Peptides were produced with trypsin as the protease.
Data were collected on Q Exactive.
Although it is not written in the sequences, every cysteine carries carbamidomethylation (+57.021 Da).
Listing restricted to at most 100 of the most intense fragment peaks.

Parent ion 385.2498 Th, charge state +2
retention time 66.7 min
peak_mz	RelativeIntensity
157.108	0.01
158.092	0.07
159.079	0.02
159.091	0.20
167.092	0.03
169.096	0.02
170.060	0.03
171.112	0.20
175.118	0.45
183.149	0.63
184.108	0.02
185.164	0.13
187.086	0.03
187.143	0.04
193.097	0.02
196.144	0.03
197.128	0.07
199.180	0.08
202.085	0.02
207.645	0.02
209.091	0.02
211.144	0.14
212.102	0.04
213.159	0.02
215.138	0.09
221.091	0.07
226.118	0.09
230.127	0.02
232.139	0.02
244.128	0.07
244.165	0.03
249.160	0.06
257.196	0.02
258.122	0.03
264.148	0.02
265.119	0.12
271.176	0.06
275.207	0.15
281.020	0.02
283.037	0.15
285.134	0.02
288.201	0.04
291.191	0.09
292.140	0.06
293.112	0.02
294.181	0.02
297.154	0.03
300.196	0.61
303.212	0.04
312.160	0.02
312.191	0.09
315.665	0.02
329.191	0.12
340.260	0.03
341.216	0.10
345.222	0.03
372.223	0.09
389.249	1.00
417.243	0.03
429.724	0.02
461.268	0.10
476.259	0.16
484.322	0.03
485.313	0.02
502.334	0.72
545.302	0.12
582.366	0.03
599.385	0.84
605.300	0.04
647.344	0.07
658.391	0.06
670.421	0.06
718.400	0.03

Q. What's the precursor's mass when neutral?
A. Take the m/z, subtract 1.00728, multiply what remains by 2, and you get 768.485 Da.

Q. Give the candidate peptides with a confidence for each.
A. VAPITLR - 99%

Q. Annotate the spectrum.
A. {"389.249": "y3", "599.385": "y5", "502.334": "y4", "183.149": "internal PI-CO", "300.196": "y5++", "175.118": "y1", "171.112": "b2", "211.144": "internal PI", "215.138": "internal IT", "312.191": "internal PIT", "291.191": "y5-H2O++", "372.223": "y3-NH3", "158.092": "y1-NH3", "197.128": "internal IT-H2O", "670.421": "y6", "271.176": "y2-NH3", "288.201": "y2", "187.143": "internal IT-CO", "484.322": "y4-H2O", "294.181": "internal PIT-H2O", "169.096": "internal AP", "157.108": "y1-H2O"}

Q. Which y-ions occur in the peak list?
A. y1, y2, y3, y4, y5 and y6.

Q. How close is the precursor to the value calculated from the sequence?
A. The m/z calculates to 385.2502, so the error is -0.9 ppm.

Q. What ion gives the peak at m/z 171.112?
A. m/z 171.112 = b2; the first 2 residues (VA), charge 1+.